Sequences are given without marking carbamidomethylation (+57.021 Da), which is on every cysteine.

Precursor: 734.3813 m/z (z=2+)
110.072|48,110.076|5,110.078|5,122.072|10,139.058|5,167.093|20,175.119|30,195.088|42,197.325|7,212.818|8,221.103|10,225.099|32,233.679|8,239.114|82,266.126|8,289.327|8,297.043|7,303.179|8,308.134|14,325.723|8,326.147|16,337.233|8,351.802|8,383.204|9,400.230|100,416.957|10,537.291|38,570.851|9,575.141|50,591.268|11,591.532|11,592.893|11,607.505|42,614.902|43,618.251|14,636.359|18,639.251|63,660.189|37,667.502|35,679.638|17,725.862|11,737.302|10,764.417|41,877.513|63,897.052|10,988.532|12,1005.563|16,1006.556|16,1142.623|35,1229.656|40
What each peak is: 110.072 -> imm(H), 175.119 -> y1, 221.103 -> b2-H2O, 225.099 -> internal HS, 239.114 -> b2, 266.126 -> internal HQ, 303.179 -> y2, 308.134 -> b3-H2O, 326.147 -> b3, 383.204 -> y3-NH3, 400.230 -> y3, 537.291 -> y4, 591.268 -> b5, 636.359 -> y5, 725.862 -> precursor-NH3 2+, 764.417 -> y6, 877.513 -> y7, 988.532 -> y8-NH3, 1005.563 -> y8, 1142.623 -> y9, 1229.656 -> y10
Candidate: THSHQLQVHPQR, almost certain, 99%
Mods: none | Error: -0.7 ppm | Explained intensity: 55% | Neutral mass: 1466.748 Da | Stretches of unproven order: T1-H2

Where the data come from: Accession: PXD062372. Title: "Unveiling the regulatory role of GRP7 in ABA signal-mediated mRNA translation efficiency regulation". Species: Arabidopsis thaliana. The sample: material: seedlings, 3 days old; strain: Col-0; genotype: wild type (no FLAG tag); extract: anti-FLAG immunoprecipitate; method: in-gel digest, nanoLC-MS/MS Q Exactive. The protease used was trypsin. The peptide ions were fragmented by HCD.